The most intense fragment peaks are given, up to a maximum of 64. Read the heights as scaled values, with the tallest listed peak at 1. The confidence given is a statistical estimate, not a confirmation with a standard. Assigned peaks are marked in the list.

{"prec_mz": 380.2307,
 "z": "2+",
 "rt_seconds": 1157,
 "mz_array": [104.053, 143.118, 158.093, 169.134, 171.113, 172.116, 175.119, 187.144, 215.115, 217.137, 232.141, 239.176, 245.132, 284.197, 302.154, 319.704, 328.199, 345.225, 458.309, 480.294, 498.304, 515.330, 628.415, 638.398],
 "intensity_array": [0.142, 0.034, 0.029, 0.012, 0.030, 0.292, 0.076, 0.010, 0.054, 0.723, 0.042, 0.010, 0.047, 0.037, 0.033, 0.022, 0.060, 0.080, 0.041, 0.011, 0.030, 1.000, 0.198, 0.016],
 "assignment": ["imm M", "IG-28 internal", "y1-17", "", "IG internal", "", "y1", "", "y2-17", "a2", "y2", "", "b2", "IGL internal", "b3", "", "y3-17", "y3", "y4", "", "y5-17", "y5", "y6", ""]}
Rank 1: MIGLIGR
Confidence: 0.99
Modifications: none | Share of listed intensity explained: 88% | Bond coverage: 6 of 6 | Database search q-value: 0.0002 | Source protein: Large ribosomal subunit protein uL3 (rplC, Q9KNY4) | Protein positions: 1-7

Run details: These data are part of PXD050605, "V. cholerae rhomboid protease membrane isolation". Derived from Vibrio cholerae O1 biovar El Tor str. N16961. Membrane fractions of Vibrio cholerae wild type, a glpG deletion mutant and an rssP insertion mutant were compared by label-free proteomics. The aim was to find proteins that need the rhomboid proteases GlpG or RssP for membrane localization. Sample conditions: strain: N16961; material: membrane fraction; fraction: gel band 10. Proteins were subjected to digestion with trypsin. MS/MS acquired on Orbitrap Fusion Lumos.